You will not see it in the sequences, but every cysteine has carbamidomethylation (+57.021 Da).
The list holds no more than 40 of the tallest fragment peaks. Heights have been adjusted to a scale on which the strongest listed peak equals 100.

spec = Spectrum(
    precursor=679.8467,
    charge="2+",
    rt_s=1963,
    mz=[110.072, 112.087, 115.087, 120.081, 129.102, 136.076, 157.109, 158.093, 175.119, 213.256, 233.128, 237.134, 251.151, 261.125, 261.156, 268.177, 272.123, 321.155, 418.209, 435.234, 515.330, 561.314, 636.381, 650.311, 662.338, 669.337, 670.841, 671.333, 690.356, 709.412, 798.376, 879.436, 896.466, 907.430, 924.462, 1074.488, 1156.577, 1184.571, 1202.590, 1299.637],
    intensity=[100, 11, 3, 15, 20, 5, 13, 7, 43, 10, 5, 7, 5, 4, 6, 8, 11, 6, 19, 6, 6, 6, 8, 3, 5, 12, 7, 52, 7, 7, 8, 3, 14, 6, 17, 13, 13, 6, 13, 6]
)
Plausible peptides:
* RKFEESFPYR (prob. 99%)
Modifications: none | Molecular formula: C63H91N17O17 | Theoretical neutral mass: 1357.6779 Da | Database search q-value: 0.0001 | Taxon: Dreissena polymorpha | Neutral mass: 1357.679 Da | Order not shown by the fragments: F3-E4, S6-F7, P8-Y9
Peak annotations:
- precursor-NH3²⁺, 671.333
- y1, 175.119
- y3-NH3, 418.209
- b7, 924.462
- imm F, 120.081
- a7, 896.466
- y1-H2O, 157.109
- y9, 1202.590
- y8, 1074.488
- a9, 1156.577
- y5, 669.337
- imm R-NH3, 112.087
- b2-NH3, 268.177
- y6, 798.376
- b5, 690.356
- precursor-H2O²⁺, 670.841
- y1-NH3, 158.093
- b4, 561.314
- y2-NH3, 321.155
- y3, 435.234
- b9, 1184.571
- b7-NH3, 907.430
- imm Y, 136.076
- internal PY-CO, 233.128
- internal PY, 261.125

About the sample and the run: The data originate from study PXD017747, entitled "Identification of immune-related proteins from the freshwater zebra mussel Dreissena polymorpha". Origin (species): Dreissena polymorpha. Protein cleavage by trypsin. What were the spectra measured on? Q Exactive HF.